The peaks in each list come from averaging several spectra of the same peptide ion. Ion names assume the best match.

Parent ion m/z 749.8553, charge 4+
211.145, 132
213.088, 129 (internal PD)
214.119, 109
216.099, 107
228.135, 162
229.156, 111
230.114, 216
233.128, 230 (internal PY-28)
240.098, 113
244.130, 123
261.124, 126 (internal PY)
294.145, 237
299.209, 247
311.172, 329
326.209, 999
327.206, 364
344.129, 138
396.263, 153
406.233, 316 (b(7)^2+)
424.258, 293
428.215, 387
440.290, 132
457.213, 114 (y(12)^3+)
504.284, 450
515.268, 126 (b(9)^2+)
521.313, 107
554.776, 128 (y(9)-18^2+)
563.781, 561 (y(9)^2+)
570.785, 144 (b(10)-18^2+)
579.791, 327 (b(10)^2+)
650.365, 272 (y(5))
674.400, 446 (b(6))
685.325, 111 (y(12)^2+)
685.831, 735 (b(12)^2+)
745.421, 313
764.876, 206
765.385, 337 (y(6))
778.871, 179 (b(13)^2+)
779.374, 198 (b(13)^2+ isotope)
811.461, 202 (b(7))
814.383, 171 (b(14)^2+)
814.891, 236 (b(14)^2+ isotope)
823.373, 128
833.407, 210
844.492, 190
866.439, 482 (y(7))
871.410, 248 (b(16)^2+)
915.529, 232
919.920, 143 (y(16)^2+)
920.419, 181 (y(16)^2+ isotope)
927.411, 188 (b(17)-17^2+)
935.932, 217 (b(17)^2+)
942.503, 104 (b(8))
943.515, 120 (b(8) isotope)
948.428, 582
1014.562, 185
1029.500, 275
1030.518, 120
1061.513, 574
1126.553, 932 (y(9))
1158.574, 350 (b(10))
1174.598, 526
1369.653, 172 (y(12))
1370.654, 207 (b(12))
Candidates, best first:
- RGIAYLHMSEPDWAGGEPYTDAFREK, probability 0.99
PTMs: none | Molecular formula: C134H194N36O41S | Theoretical neutral mass: 2995.3923 Da | Explained intensity: 50% | Bond coverage: 13 of 25 | Source protein: N-ethylmaleimide reductase (nemA, P77258) | Protein positions: 264-289 | Organism: Escherichia coli | Residues the ladder does not order: R1-L6, P11-D12, P18-Y19, A22-K26

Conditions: The origin of the sample is Escherichia coli. The data were collected using HCD fragmentation.